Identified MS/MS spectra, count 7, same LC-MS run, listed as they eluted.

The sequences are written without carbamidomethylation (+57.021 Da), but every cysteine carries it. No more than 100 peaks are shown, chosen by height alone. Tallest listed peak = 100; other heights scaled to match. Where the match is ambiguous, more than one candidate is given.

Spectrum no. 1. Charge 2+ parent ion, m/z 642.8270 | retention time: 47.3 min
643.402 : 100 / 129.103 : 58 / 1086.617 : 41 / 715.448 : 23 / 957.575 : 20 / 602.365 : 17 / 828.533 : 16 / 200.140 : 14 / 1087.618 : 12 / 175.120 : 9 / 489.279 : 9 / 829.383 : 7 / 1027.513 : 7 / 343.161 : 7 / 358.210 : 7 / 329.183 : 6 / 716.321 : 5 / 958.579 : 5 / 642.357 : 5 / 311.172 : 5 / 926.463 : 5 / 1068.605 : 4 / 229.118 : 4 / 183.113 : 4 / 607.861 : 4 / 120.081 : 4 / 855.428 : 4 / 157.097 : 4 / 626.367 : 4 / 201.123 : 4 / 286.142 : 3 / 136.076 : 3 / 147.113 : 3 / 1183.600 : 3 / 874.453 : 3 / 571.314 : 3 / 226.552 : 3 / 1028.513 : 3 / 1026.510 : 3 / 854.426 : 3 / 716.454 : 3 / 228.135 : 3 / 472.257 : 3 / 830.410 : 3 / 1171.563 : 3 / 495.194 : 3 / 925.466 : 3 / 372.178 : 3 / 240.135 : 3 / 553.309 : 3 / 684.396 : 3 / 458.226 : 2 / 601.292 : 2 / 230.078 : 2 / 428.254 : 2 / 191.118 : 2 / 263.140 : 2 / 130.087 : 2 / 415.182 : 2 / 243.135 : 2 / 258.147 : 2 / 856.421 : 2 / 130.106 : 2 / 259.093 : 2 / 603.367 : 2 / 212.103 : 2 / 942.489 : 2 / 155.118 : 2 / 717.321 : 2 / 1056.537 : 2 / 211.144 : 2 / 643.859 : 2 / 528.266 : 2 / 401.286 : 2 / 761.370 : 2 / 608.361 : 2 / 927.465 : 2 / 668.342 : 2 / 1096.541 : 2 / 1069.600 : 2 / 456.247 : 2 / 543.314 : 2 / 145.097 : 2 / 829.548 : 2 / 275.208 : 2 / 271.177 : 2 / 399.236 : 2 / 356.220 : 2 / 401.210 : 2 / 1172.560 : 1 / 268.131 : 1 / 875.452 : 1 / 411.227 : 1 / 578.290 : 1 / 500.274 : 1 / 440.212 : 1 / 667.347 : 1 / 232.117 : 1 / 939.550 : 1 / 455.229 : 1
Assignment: IDNLLDENPNK
How sure: 0.90
Modified residues: none
Explained intensity: 20%
Labelled peaks: 147.11 [y1] | 358.21 [y3] | 472.26 [y4] | 601.29 [y5] | 716.32 [y6] | 942.49 [y8] | 1056.54 [y9] | 1171.56 [y10] | 229.12 [b2] | 343.16 [b3] | 456.25 [b4] | 129.10 [y1-H2O] | 130.09 [y1-NH3] | 455.23 [y4-NH3] | 925.47 [y8-NH3] | 201.12 [a2] | 428.25 [a4] | 130.11 [y1-H2O isotope] | 717.32 [y6 isotope] | 1172.56 [y10 isotope]
Probable second peptide in the scan: AKEELIISNLR, 2+, precursor 643.38. Ions: 175.12 [y1] | 200.14 [b2] | 329.18 [b3] | 458.23 [b4] | 489.28 [y4] | 571.31 [b5] | 602.37 [y5] | 684.40 [b6] | 715.45 [y6] | 828.53 [y7] | 957.58 [y8] | 1086.62 [y9]

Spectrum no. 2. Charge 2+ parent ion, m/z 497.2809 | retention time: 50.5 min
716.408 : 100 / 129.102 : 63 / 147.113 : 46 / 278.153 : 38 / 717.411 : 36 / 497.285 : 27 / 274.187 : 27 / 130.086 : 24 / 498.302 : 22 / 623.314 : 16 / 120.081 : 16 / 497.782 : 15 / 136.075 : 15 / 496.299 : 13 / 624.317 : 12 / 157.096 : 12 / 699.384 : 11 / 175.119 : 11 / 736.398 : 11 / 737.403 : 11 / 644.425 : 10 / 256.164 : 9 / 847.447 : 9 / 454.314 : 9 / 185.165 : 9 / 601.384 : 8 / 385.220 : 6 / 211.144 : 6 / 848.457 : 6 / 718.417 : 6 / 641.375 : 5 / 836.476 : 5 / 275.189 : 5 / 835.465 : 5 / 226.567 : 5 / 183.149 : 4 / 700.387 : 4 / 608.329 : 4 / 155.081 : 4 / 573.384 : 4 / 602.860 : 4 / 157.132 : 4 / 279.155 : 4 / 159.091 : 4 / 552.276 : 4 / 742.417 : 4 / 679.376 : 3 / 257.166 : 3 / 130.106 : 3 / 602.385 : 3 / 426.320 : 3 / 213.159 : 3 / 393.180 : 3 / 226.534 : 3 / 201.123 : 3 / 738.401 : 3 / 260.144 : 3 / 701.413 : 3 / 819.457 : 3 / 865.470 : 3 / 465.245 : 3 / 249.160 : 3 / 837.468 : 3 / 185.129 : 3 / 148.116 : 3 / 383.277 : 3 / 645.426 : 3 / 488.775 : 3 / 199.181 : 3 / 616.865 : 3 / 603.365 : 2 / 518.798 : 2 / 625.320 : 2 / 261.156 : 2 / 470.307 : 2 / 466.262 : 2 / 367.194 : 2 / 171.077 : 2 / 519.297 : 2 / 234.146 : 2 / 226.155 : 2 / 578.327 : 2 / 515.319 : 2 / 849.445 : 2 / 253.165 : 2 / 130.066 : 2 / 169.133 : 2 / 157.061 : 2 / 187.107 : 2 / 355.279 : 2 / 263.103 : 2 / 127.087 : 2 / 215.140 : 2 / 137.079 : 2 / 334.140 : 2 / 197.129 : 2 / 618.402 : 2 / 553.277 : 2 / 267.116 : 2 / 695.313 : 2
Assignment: RLLAFDMK
How sure: 0.99
Modified residues: none
Explained intensity: 58%
Labelled peaks: 147.11 [y1] | 278.15 [y2] | 393.18 [y3] | 383.28 [b3] | 454.31 [b4] | 601.38 [b5] | 716.41 [b6] | 847.45 [b7] | 129.10 [y1-H2O] | 130.09 [y1-NH3] | 260.14 [y2-H2O] | 253.17 [b2-NH3] | 699.38 [b6-NH3] | 355.28 [a3] | 426.32 [a4] | 573.38 [a5] | 819.46 [a7] | 497.29 [parent++] | 157.13 [internal-LA-CO] | 185.13 [internal-LA] | 263.10 [internal-FD] | 334.14 [internal-AFD] | 120.08 [imm(F)] | 130.11 [y1-H2O isotope] | 148.12 [y1 isotope] | 279.16 [y2 isotope] | 497.78 [parent++ isotope] | 602.39 [b5 isotope] | 700.39 [b6-NH3 isotope] | 717.41 [b6 isotope] | 718.42 [b6 2nd isotope] | 848.46 [b7 isotope]
Probable second peptide in the scan: GVVIAYDVR, 2+, precursor 496.28. Ions: 157.10 [b2] | 175.12 [y1] | 256.16 [b3] | 274.19 [y2] | 552.28 [y4] | 623.31 [y5] | 736.40 [y6] | 835.47 [y7]

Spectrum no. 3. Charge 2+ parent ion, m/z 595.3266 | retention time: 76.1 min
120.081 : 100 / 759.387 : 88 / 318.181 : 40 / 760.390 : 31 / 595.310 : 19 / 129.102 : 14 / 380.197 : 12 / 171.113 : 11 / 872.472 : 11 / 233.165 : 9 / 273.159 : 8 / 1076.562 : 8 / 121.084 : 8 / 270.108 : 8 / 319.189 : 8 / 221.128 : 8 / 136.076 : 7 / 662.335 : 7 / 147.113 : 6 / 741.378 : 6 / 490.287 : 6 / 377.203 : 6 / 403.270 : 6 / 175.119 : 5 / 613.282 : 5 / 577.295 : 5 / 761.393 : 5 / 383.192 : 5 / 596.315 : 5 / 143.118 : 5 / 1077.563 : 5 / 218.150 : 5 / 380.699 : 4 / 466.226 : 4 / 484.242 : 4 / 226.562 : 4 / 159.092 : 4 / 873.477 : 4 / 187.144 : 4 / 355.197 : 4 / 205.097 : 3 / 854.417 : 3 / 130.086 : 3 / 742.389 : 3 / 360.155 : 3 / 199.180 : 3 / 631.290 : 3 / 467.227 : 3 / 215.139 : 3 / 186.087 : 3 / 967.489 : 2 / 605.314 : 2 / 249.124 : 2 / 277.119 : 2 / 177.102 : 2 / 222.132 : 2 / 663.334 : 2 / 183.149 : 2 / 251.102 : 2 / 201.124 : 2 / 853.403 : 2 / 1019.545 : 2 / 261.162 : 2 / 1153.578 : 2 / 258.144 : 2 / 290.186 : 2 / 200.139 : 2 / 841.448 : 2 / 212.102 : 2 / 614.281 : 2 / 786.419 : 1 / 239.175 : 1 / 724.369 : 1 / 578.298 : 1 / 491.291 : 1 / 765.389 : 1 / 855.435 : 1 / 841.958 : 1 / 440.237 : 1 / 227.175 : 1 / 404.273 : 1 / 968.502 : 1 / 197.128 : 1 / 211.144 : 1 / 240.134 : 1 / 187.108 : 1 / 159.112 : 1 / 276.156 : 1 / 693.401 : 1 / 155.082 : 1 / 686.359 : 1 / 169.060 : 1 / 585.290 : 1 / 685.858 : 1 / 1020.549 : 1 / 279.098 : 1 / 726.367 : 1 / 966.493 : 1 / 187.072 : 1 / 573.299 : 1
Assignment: LGFLPGDLTEK
How sure: 0.99
Modified residues: none
Explained intensity: 71%
Labelled peaks: 147.11 [y1] | 276.16 [y2] | 377.20 [y3] | 490.29 [y4] | 605.31 [y5] | 662.34 [y6] | 759.39 [y7] | 380.20 [y7++] | 872.47 [y8] | 1019.55 [y9] | 1076.56 [y10] | 171.11 [b2] | 318.18 [b3] | 129.10 [y1-H2O] | 130.09 [y1-NH3] | 258.14 [y2-H2O] | 741.38 [y7-H2O] | 143.12 [a2] | 290.19 [a3] | 155.08 [internal-PG] | 177.10 [internal-GF-CO] | 183.15 [internal-LP-CO] | 187.14 [internal-LT-CO] | 197.13 [internal-LT-H2O] | 205.10 [internal-GF] | 211.14 [internal-LP] | 215.14 [internal-LT] | 270.11 [internal-PGD] | 383.19 [internal-LPGD] | 484.24 [internal-PGDLT] | 613.28 [internal-PGDLTE] | 120.08 [imm(F)] | 121.08 [imm(F) isotope] | 380.70 [y7++ isotope] | 491.29 [y4 isotope] | 614.28 [internal-PGDLTE isotope] | 663.33 [y6 isotope] | 760.39 [y7 isotope] | 761.39 [y7 2nd isotope] | 873.48 [y8 isotope] | 1020.55 [y9 isotope] | 1077.56 [y10 isotope]

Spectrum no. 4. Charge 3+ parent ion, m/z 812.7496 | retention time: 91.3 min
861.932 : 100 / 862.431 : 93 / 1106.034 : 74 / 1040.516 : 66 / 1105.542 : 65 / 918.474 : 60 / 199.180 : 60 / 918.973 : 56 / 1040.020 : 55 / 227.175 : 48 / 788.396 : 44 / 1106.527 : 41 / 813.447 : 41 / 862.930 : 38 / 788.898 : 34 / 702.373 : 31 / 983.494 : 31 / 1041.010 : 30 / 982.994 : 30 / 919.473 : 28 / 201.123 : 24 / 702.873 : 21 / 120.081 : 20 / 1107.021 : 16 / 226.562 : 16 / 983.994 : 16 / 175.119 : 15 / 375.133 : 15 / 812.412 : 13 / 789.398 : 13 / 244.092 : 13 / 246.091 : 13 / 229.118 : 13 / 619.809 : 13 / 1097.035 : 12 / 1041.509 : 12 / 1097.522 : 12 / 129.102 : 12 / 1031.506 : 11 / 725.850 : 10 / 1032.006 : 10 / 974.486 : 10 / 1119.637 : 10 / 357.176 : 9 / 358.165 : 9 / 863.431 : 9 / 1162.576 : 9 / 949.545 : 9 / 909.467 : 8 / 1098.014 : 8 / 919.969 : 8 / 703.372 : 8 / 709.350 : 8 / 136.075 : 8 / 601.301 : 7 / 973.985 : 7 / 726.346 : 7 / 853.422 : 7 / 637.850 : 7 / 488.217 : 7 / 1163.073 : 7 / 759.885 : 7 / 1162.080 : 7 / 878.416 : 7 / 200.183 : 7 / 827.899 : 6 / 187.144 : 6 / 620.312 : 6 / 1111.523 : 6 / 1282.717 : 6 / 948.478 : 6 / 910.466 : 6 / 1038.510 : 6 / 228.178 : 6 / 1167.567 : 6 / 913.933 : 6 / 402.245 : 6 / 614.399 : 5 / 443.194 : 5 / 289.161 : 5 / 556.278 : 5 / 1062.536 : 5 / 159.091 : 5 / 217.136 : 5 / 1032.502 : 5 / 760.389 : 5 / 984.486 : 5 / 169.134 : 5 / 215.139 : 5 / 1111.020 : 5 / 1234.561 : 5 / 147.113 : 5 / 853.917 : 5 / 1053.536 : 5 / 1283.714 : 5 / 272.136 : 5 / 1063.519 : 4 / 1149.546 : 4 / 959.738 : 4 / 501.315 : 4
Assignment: LLMNEIFGDENFRNEIVINR
How sure: 0.99
Modified residues: none
Explained intensity: 74%
Labelled peaks: 175.12 [y1] | 289.16 [y2] | 402.25 [y3] | 501.32 [y4] | 614.40 [y5] | 637.85 [y10++] | 702.37 [y11++] | 759.89 [y12++] | 788.40 [y13++] | 861.93 [y14++] | 982.99 [y16++] | 1040.02 [y17++] | 1105.54 [y18++] | 1162.08 [y19++] | 227.18 [b2] | 601.30 [b5] | 918.47 [b8] | 272.14 [y2-NH3] | 853.42 [y14-NH3++] | 909.47 [y15-H2O++] | 973.99 [y16-H2O++] | 974.49 [y16-NH3++] | 1031.51 [y17-NH3++] | 199.18 [a2] | 244.09 [internal-NE] | 246.09 [internal-MN] | 357.18 [internal-NEI] | 375.13 [internal-MNE] | 488.22 [internal-LMNE] | 120.08 [imm(F)] | 200.18 [a2 isotope] | 228.18 [b2 isotope] | 702.87 [y11++ isotope] | 703.37 [y11++ 2nd isotope] | 760.39 [y12++ isotope] | 788.90 [y13++ isotope] | 789.40 [y13++ 2nd isotope] | 853.92 [y14-NH3++ isotope] | 862.43 [y14++ isotope] | 862.93 [y14++ 2nd isotope] | 863.43 [y14++ 3rd isotope] | 919.47 [b8 isotope] | 983.49 [y16++ isotope] | 983.99 [y16++ 2nd isotope] | 1032.01 [y17-NH3++ isotope] | 1032.50 [y17-NH3++ 2nd isotope] | 1040.52 [y17++ isotope] | 1041.01 [y17++ 2nd isotope] | 1041.51 [y17++ 3rd isotope] | 1106.03 [y18++ isotope] | 1106.53 [y18++ 2nd isotope] | 1107.02 [y18++ 3rd isotope] | 1162.58 [y19++ isotope] | 1163.07 [y19++ 2nd isotope]

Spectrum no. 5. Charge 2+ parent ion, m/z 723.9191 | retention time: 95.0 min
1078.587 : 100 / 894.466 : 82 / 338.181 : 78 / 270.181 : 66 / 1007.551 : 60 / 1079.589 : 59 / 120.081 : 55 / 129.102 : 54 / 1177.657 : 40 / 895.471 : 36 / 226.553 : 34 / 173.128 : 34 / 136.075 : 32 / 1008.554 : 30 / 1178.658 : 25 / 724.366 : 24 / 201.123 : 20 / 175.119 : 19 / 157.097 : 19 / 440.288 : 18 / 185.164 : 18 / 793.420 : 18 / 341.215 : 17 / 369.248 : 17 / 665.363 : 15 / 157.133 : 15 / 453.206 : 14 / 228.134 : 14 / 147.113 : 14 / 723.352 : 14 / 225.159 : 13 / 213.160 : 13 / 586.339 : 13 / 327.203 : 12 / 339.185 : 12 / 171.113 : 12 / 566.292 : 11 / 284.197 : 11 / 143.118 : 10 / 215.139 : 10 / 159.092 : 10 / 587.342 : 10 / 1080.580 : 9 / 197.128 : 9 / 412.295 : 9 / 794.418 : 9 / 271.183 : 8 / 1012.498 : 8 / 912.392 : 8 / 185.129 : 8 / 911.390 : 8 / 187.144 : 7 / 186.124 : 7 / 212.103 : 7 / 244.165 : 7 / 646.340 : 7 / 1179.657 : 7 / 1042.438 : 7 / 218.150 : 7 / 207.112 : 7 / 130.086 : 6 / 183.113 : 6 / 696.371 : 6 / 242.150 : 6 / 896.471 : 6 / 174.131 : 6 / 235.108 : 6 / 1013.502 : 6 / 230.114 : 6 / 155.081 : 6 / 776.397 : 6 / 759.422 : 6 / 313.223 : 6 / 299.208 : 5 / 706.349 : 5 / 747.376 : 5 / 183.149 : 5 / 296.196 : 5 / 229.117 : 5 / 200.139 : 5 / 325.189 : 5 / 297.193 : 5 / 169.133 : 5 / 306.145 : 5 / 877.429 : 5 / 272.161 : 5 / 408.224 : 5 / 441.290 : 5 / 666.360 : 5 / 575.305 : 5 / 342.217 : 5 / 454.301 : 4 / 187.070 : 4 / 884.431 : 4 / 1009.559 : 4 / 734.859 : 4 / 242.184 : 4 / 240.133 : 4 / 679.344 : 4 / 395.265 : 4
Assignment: GVIVAITQVLDYR
How sure: 0.99
Modified residues: none
Explained intensity: 69%
Labelled peaks: 175.12 [y1] | 338.18 [y2] | 453.21 [y3] | 566.29 [y4] | 665.36 [y5] | 793.42 [y6] | 894.47 [y7] | 1007.55 [y8] | 1078.59 [y9] | 1177.66 [y10] | 157.10 [b2] | 270.18 [b3] | 369.25 [b4] | 440.29 [b5] | 776.40 [y6-NH3] | 129.10 [a2] | 242.18 [a3] | 143.12 [internal-VA-CO] | 157.13 [internal-AI-CO] | 171.11 [internal-VA] | 185.13 [internal-AI] | 185.16 [internal-VI-CO] | 187.14 [internal-IT-CO] | 197.13 [internal-IT-H2O] | 200.14 [internal-QV-CO] | 201.12 [internal-LD-CO] | 212.10 [internal-TQ-H2O] | 213.16 [internal-VI] | 215.14 [internal-IT] | 228.13 [internal-QV] | 229.12 [internal-LD] | 230.11 [internal-TQ] | 284.20 [internal-IVA] | 341.22 [internal-QVL] | 136.08 [imm(Y)] | 271.18 [b3 isotope] | 339.19 [y2 isotope] | 342.22 [internal-QVL isotope] | 441.29 [b5 isotope] | 666.36 [y5 isotope] | 794.42 [y6 isotope] | 895.47 [y7 isotope] | 896.47 [y7 2nd isotope] | 1008.55 [y8 isotope] | 1009.56 [y8 2nd isotope] | 1079.59 [y9 isotope] | 1178.66 [y10 isotope] | 1179.66 [y10 2nd isotope]

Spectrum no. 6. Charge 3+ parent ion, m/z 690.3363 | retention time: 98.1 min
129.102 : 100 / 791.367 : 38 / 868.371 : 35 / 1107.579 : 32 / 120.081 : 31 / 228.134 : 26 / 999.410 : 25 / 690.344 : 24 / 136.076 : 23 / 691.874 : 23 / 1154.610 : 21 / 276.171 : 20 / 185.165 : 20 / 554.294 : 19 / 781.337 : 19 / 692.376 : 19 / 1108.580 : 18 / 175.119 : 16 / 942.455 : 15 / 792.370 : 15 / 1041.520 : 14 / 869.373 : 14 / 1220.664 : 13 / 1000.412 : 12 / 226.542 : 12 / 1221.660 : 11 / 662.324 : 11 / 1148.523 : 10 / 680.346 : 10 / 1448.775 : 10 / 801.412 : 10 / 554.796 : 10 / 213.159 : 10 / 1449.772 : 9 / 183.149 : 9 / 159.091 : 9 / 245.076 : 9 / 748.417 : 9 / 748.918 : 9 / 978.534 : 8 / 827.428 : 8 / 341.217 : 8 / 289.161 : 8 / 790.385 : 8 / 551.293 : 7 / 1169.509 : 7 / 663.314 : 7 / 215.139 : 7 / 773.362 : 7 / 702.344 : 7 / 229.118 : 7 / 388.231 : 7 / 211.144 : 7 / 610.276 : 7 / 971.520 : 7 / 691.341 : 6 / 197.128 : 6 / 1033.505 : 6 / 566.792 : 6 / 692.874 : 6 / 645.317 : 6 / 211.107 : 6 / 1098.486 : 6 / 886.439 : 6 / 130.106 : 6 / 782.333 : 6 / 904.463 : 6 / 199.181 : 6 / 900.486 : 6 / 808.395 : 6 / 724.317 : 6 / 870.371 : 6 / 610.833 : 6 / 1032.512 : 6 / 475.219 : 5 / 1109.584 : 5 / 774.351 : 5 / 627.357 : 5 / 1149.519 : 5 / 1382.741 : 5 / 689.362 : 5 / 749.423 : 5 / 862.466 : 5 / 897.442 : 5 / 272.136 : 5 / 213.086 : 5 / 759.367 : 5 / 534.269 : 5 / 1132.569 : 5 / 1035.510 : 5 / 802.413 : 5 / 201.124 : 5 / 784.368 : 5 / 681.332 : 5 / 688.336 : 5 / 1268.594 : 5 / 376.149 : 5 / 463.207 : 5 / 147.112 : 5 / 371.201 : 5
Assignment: LVNPDYVVAVMSGNFCQR
How sure: 0.99
Modified residues: only the fixed ones
Explained intensity: 27%
Labelled peaks: 175.12 [y1] | 463.21 [y3] | 610.28 [y4] | 724.32 [y5] | 781.34 [y6] | 868.37 [y7] | 999.41 [y8] | 1098.49 [y9] | 1169.51 [y10] | 1268.59 [y11] | 213.16 [b2] | 702.34 [b6] | 801.41 [b7] | 900.49 [b8] | 971.52 [b9] | 185.17 [a2] | 376.15 [internal-PDY] | 475.22 [internal-PDYV] | 120.08 [imm(F)] | 136.08 [imm(Y)] | 782.33 [y6 isotope] | 802.41 [b7 isotope] | 869.37 [y7 isotope] | 870.37 [y7 2nd isotope] | 1000.41 [y8 isotope]

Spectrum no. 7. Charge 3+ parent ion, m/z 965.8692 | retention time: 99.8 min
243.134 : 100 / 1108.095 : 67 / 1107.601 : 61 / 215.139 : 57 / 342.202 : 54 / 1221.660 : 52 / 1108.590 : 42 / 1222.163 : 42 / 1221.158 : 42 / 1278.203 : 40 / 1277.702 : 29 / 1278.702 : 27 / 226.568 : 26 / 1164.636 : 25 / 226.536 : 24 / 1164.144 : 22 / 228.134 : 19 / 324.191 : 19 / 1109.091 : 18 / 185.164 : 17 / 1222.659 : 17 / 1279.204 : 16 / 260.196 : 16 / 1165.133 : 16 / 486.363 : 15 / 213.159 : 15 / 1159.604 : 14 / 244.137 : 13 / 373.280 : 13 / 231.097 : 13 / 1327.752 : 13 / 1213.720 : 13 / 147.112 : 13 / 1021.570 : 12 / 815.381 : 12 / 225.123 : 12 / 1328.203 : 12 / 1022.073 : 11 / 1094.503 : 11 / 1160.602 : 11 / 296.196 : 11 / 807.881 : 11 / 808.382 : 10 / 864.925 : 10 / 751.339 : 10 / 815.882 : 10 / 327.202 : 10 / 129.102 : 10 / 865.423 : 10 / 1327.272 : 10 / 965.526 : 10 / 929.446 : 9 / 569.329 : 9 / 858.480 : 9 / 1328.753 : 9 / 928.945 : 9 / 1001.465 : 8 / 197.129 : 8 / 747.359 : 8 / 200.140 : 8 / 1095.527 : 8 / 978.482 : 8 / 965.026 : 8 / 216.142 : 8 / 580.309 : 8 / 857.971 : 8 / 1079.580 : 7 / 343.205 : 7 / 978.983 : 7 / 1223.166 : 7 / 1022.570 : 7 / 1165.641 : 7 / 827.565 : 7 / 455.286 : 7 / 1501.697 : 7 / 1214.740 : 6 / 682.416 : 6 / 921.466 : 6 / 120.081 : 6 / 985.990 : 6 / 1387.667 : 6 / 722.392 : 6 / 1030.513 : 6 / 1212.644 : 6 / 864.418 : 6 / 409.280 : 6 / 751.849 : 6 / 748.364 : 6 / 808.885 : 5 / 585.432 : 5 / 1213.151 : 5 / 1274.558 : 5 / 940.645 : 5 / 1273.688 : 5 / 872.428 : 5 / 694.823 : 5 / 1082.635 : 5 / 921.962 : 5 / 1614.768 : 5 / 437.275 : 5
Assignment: ELVINIGDIVDRTEDASDILEVLLLK
How sure: 0.99
Modified residues: none
Explained intensity: 70%
Labelled peaks: 147.11 [y1] | 260.20 [y2] | 373.28 [y3] | 486.36 [y4] | 585.43 [y5] | 827.57 [y7] | 940.65 [y8] | 1021.57 [y18++] | 1107.60 [y20++] | 1164.14 [y21++] | 1221.16 [y22++] | 1277.70 [y23++] | 243.13 [b2] | 342.20 [b3] | 455.29 [b4] | 569.33 [b5] | 682.42 [b6] | 978.48 [b18++] | 129.10 [y1-H2O] | 1212.64 [y22-NH3++] | 225.12 [b2-H2O] | 324.19 [b3-H2O] | 437.28 [b4-H2O] | 215.14 [a2] | 185.16 [internal-LV-CO] | 200.14 [internal-IN-CO] | 213.16 [internal-LV] | 228.13 [internal-IN] | 231.10 [internal-TE] | 327.20 [internal-VIN] | 216.14 [a2 isotope] | 244.14 [b2 isotope] | 343.21 [b3 isotope] | 978.98 [b18++ isotope] | 1022.07 [y18++ isotope] | 1022.57 [y18++ 2nd isotope] | 1108.10 [y20++ isotope] | 1108.59 [y20++ 2nd isotope] | 1109.09 [y20++ 3rd isotope] | 1164.64 [y21++ isotope] | 1165.13 [y21++ 2nd isotope] | 1165.64 [y21++ 3rd isotope] | 1213.15 [y22-NH3++ isotope] | 1221.66 [y22++ isotope] | 1222.16 [y22++ 2nd isotope] | 1222.66 [y22++ 3rd isotope] | 1278.20 [y23++ isotope] | 1278.70 [y23++ 2nd isotope] | 1279.20 [y23++ 3rd isotope]

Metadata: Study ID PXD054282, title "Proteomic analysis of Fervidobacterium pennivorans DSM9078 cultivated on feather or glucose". Taxonomy: Fervidobacterium pennivorans DSM 9078. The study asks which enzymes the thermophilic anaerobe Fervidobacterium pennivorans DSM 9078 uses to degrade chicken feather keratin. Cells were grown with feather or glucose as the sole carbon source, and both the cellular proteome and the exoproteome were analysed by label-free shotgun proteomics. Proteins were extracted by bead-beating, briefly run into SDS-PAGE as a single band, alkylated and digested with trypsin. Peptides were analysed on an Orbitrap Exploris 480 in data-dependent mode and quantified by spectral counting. Sample conditions: strain: DSM 9078; genome: CP003260. Proteins were proteolysed with trypsin. Instrument | Orbitrap Exploris 480.